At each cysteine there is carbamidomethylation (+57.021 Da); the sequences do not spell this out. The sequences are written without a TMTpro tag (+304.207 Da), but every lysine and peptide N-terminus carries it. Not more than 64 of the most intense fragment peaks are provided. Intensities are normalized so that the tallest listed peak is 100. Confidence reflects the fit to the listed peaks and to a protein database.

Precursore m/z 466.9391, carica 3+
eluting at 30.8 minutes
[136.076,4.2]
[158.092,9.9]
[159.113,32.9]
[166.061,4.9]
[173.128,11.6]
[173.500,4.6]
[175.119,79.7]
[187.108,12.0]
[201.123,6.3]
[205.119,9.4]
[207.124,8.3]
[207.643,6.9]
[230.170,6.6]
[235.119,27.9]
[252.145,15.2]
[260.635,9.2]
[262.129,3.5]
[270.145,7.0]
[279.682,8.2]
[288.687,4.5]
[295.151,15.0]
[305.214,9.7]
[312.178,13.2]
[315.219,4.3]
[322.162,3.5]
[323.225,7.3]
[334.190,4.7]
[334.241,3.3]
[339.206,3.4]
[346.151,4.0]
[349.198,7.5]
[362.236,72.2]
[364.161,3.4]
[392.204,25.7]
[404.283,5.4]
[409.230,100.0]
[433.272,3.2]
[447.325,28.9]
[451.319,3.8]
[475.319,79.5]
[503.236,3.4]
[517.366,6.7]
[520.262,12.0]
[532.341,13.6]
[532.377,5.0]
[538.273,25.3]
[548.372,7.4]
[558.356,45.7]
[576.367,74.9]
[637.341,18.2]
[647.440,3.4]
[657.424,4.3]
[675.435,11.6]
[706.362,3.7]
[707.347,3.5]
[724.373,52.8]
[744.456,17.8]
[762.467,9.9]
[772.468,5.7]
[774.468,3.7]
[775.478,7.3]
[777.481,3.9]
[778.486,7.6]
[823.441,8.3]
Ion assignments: 175.119 y1 +R, 312.178 y2 +H, 409.230 y3 +P, 205.119 y3++, 538.273 y4 +E, 637.341 y5 +V, 724.373 y6 +S, 823.441 y7 +V, 362.236 b1 +G, 475.319 b2 +I, 576.367 b3 +T, 675.435 b4 +V, 762.467 b5 +S, 158.092 y1-NH3, 295.151 y2-NH3, 392.204 y3-NH3, 520.262 y4-H2O, 260.635 y4-H2O++, 706.362 y6-H2O, 707.347 y6-NH3, 558.356 b3-H2O, 657.424 b4-H2O, 744.456 b5-H2O, 334.241 a1, 447.325 a2, 548.372 a3, 647.440 a4, 159.113 int VS-CO, 173.128 int TV-CO, 187.108 int VS, 201.123 int TV, 207.124 int PH-CO, 235.119 int PH, 346.151 int EPH-H2O, 364.161 int EPH, 305.214 intact tag
Ranking: {"GITVSVEPHR": 0.99}
Molecular formula: C55[13C]7H104N16[15N]2O18
Monoisotopic mass: 1397.7952 Da
Error: +0.2 ppm
Explained intensity: 84%
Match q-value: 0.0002
Protein match: RCG32973 (Fbll1, A6HDI9)
Residues: 85-94
Measured neutral mass: 1397.795 Da
Order not fixed by the main ion series: none

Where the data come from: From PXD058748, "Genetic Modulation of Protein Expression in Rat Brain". The biological material was derived from Rattus norvegicus. Sample details: material: whole brain. Proteins were subjected to digestion with trypsin. For these measurements the instrument was Orbitrap Fusion and fragmentation was done by HCD.